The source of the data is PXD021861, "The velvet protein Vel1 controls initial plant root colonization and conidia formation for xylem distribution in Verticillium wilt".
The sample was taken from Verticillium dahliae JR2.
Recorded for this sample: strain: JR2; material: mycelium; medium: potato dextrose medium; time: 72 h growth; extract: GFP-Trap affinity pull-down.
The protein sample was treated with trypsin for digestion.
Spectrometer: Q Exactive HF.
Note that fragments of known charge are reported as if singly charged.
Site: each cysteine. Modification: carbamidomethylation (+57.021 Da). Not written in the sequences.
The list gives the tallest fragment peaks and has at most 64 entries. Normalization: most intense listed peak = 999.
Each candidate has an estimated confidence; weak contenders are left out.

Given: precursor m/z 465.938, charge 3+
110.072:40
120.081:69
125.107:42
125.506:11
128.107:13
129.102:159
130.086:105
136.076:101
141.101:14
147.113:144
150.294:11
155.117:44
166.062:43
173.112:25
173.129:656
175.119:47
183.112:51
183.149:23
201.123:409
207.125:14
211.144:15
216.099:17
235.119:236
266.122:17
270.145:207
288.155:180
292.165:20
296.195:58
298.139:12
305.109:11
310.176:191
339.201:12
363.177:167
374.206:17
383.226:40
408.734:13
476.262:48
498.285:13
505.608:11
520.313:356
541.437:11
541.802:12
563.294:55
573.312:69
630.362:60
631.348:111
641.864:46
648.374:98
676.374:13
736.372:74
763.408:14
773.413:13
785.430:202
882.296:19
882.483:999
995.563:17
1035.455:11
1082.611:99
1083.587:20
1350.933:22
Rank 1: LSLSLPHQPIYK
P(correct): 99%
Monoisotopic mass: 1394.7922 Da
Cleavages seen: 10 of 11
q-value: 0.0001
Taxon: Verticillium dahliae
Measured neutral mass: 1394.792 Da
Fragment matches: 882.483 y7, 173.129 a2, 201.123 b2, 520.313 y4, 235.119 internal-PH, 270.145 internal-SLS-H2O, 785.430 y6, 310.176 y2, 288.155 internal-SLS, 363.177 internal-PHQ, 129.102 y1-H2O, 147.113 y1, 631.348 y5-NH3, 130.086 y1-NH3, 136.076 imm(Y), 1082.611 y9, 648.374 y5, 573.312 internal-PHQPI, 296.195 b3-H2O, 183.112 b2-H2O, 476.262 internal-LPHQ, 641.864 y11++, 110.072 imm(H), 383.226 b4-H2O, 183.149 internal-LP-CO, 292.165 y2-H2O, 374.206 internal-PIY, 995.563 y8, 211.144 internal-LP, 207.125 internal-PH-CO, 498.285 y8++, 339.201 internal-QPI, 541.802 y9++